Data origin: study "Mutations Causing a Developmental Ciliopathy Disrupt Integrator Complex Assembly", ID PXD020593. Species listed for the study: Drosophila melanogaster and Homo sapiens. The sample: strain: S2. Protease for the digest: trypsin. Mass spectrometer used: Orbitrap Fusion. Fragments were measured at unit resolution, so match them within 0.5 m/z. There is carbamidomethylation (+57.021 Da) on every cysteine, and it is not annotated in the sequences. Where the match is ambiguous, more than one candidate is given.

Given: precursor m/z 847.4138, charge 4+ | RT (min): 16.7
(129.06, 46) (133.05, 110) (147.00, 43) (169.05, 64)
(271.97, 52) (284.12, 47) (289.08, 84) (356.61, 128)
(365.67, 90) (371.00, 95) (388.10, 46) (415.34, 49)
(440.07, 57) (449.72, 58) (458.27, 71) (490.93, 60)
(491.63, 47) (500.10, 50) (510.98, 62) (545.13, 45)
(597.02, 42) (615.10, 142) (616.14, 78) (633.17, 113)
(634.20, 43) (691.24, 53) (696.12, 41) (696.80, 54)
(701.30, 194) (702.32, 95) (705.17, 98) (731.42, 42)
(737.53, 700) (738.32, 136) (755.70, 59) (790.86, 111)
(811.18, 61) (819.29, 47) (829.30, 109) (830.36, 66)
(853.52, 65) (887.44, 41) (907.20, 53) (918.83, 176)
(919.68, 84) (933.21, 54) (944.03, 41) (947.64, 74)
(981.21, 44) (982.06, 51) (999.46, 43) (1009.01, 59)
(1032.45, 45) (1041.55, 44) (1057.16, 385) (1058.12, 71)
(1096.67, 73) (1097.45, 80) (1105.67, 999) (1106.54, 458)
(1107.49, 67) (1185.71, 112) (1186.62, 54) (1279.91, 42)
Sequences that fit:
1. QCVSASPVSTCPPELMNHPEAQHKPGTVVTK - 0.98
PTMs: only the fixed ones
Chemical formula: C143H232N42O47S3
Precursor mass error: +1.3 ppm
Bonds covered: 12 of 30
Observed mass: 3385.626 Da
Stretches of unproven order: Q1-C2, S4-S6, S9-T10, P13-E14, M16-K24, P25-T30
What each peak is:
129.06	y1-H2O
147.00	y1
271.97	b2-NH3
289.08	b2
365.67	b7²⁺
371.00	b3-NH3
388.10	b3
615.10	b6-H2O
633.17	b6
634.20	b6 13C
701.30	y7
702.32	y7 13C
705.17	y19³⁺
737.53	y20³⁺
790.86	y21³⁺
829.30	b8
830.36	b8 13C
887.44	y16²⁺
918.83	y25³⁺
944.03	y17²⁺
1057.16	y19²⁺
1105.67	y20²⁺
1185.71	y21²⁺